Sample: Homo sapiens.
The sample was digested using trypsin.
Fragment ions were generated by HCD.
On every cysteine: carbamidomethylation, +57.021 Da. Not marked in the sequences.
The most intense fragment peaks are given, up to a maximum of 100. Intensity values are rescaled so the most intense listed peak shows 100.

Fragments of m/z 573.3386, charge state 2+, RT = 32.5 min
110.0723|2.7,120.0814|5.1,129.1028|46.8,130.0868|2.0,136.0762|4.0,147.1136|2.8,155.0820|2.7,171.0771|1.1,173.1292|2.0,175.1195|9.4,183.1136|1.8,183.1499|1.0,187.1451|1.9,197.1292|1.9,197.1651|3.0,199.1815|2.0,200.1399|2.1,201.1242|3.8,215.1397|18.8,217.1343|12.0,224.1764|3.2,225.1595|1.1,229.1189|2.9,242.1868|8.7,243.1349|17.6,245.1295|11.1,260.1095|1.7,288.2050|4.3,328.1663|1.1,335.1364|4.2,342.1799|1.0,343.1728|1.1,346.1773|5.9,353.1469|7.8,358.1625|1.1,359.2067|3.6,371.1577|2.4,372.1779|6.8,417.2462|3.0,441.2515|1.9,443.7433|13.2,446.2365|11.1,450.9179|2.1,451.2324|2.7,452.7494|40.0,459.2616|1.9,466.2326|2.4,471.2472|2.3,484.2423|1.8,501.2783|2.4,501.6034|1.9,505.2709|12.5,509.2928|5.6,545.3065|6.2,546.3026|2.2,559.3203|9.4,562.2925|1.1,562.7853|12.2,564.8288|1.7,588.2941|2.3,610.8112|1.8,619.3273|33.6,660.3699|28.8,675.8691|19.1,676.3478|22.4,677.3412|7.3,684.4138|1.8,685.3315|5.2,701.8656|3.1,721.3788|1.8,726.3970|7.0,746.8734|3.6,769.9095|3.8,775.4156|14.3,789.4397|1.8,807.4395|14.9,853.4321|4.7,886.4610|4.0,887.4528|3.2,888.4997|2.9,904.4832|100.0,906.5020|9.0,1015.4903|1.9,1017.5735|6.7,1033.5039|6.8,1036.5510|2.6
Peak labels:
mz,ion
175.1195,y1 +R
359.2067,y3 +PS
446.2365,y4 +S
559.3203,y5 +I
660.3699,y6 +T
807.4395,y7 +F
904.4832,y8 +P
452.7494,y8^2+
1017.5735,y9 +L
509.2928,y9^2+
242.1868,b2 +KL
342.1799,y3-NH3
443.7433,y8-H2O^2+
224.1764,b2-H2O
225.1595,b2-NH3
564.8288,p-NH3^2+
173.1292,int(IS-CO)
183.1136,int(IS-H2O)
187.1451,int(TI-CO)
197.1292,int(TI-H2O)
201.1242,int(IS)
215.1397,int(TI)
217.1343,int(PF-CO)
245.1295,int(PF)
328.1663,int(PFT-H2O)
346.1773,int(PFT)
459.2616,int(LPFT)
120.0814,immonium F
Peptide call: KLPFTISPSR (confidence 0.99)
PTMs: none; Theoretical neutral mass: 1144.6604 Da; Cleavages seen: 8 of 9; Organism: Homo sapiens; Neutral mass: 1144.663 Da; Order taken from the database: P8-S9